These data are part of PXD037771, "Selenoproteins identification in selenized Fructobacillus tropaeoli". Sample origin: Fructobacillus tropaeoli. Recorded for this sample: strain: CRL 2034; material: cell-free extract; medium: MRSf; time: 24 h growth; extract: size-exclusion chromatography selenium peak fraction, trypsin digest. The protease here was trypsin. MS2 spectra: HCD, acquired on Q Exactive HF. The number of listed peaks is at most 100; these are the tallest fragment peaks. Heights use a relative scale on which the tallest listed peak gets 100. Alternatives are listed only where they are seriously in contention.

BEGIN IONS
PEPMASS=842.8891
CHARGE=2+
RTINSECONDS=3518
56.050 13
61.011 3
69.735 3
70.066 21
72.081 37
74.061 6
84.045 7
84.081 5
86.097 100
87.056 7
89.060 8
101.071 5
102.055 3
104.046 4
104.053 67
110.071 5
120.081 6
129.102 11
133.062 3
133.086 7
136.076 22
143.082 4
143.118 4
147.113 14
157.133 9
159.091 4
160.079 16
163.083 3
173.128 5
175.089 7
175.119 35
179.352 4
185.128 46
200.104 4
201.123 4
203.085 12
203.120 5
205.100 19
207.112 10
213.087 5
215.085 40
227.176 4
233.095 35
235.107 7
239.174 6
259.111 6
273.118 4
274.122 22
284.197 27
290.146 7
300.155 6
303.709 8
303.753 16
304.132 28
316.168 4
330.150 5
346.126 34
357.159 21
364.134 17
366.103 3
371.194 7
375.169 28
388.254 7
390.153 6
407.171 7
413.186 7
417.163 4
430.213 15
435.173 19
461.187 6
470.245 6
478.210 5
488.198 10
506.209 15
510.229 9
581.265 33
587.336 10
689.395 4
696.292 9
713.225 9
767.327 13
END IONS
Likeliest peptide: MTMAAIDAIADAGYDR [firm]
PTMs: none | Precursor error: +2.4 ppm | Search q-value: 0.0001 | From protein: ATP-binding subunit ClpA (ClpA) (FTRO_0050940, A0A3F3H046) | Organism: Fructobacillus tropaeoli
Peaks accounted for:
74.061: imm T
86.097: imm L/I
104.053: imm M
136.076: imm Y
143.082: internal AA
157.133: internal AI-CO
175.089: internal MA-CO
175.119: y1
185.128: internal AI
203.085: internal MA
205.100: a2
215.085: b2-H2O
233.095: b2
273.118: y2-NH3
274.122: internal MAA
290.146: y2
300.155: internal AID
304.132: internal TMA
346.126: b3-H2O
364.134: b3
371.194: internal AAID
375.169: internal TMAA
417.163: b4-H2O
435.173: b4
488.198: b5-H2O
506.209: b5
510.229: y4
581.265: y5
696.292: y6
767.327: y7